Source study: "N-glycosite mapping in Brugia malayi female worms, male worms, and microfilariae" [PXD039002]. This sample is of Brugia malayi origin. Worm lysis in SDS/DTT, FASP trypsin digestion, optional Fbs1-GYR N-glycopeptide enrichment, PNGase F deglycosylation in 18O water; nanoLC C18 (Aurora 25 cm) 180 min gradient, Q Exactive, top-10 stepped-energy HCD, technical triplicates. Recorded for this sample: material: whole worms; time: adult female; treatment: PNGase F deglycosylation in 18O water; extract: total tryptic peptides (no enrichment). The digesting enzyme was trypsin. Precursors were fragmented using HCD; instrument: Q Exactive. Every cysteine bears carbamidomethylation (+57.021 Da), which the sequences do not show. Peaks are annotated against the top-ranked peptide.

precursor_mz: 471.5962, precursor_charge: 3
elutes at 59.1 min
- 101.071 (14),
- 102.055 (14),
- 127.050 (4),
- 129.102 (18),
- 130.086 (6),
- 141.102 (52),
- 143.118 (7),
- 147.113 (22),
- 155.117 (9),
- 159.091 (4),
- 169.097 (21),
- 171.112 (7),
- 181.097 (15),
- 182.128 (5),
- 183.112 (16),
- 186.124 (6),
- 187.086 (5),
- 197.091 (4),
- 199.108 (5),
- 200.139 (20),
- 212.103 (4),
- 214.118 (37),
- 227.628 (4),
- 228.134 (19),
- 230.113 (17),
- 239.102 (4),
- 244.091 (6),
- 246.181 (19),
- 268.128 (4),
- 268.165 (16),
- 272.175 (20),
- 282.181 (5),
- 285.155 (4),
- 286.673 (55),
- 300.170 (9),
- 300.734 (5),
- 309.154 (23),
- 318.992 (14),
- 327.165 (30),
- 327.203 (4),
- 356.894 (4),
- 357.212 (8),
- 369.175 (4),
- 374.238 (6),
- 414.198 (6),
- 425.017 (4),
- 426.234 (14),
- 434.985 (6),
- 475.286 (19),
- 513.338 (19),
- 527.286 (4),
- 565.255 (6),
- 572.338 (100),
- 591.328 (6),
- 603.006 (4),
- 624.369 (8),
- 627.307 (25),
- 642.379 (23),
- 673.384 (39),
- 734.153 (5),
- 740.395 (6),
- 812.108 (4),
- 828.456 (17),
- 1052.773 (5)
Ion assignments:
y_1 147.113
y_2 246.181
y_3 374.238
y_4 475.286
y_5 572.338
y_5^2+ 286.673
y_6 673.384
b_2 214.118
b_3 327.203
b_6 627.307
b_7 740.395
y_1-18 129.102
y_1-17 130.086
y_3-17 357.212
y_11-18^2+ 591.328
b_2-17 197.091
a_2 186.124
int(LG-28) 143.118
int(LG) 171.112
int(TP-18) 181.097
int(TP) 199.108
int(NL-28) 200.139
int(TQ-18) 212.103
int(NL) 228.134
int(TQ) 230.113
int(NE) 244.091
int(NLG) 285.155
int(PTQ-18) 309.154
int(PTQ) 327.165
int(LGNE) 414.198
int(PTQV) 426.234
Q immonium 101.071
E immonium 102.055
Hits:
1. VNLGNELTPTQVK (very high)
Elemental formula: C61H105N17O21
Precursor mass error: -0.2 ppm
Explained intensity: 65%
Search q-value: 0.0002
Stretches of unproven order: V1-N2, G4-E6